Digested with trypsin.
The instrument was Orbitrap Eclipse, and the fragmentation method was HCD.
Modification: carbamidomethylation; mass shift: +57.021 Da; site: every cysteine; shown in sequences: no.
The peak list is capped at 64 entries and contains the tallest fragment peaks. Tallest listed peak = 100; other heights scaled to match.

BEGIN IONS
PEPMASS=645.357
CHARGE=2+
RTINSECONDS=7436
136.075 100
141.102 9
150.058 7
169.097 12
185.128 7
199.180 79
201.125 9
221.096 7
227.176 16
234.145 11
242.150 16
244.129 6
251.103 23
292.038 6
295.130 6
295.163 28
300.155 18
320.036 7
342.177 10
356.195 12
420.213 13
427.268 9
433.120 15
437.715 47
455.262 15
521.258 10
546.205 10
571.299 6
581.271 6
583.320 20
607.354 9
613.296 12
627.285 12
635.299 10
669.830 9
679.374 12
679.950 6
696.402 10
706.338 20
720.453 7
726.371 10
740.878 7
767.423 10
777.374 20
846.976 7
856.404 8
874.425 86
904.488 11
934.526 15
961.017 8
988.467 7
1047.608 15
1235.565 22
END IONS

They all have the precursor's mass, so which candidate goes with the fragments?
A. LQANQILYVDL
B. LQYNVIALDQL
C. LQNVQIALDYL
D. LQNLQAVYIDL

C
Match counts for b and y ions: 1 for A, 1 for B, 7 for C and 3 for D.

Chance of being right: 99%
Assignments: 136.075 imm(Y), 242.150 b2, 295.163 y2, 300.155 int. ALD, 342.177 int. QNV, 356.195 b3, 427.268 a4, 455.262 b4, 583.320 b5, 679.374 b6-17, 696.402 b6, 934.526 y8